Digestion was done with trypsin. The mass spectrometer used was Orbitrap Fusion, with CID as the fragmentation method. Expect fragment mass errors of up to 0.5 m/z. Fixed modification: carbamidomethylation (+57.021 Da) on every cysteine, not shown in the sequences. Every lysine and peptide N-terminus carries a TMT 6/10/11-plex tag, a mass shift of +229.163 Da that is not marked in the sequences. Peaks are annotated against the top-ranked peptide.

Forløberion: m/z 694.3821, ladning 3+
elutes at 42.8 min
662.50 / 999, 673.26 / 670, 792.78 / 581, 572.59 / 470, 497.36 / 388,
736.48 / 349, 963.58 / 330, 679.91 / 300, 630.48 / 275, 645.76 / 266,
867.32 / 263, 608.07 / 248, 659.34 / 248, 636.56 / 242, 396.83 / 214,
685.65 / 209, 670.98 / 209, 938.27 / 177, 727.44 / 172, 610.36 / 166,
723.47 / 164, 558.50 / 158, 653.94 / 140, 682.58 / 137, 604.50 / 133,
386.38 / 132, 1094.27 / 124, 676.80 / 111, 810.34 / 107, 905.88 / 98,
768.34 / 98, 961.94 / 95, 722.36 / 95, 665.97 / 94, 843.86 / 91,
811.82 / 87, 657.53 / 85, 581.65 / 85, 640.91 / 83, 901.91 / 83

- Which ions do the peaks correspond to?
  792.78 (b13^2+); 572.59 (b8^2+); 497.36 (y4); 736.48 (b12^2+); 679.91 (b11^2+); 867.32 (y8); 608.07 (b9^2+); 636.56 (b10^2+); 670.98 (b11-H2O^2+); 727.44 (b12-H2O^2+); 610.36 (y5); 723.47 (y6); 386.38 (b4^2+); 810.34 (y7); 905.88 (b15^2+)

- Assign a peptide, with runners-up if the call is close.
  1. QRQEVGSEAGSLLPQPR, probability 99%

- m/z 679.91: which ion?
  The m/z 679.91 peak is b11^2+, meaning the first 11 residues (QRQEVGSEAGS), charge 2+.

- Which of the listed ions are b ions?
  b4, b8, b9, b10, b11, b12, b13 and b15.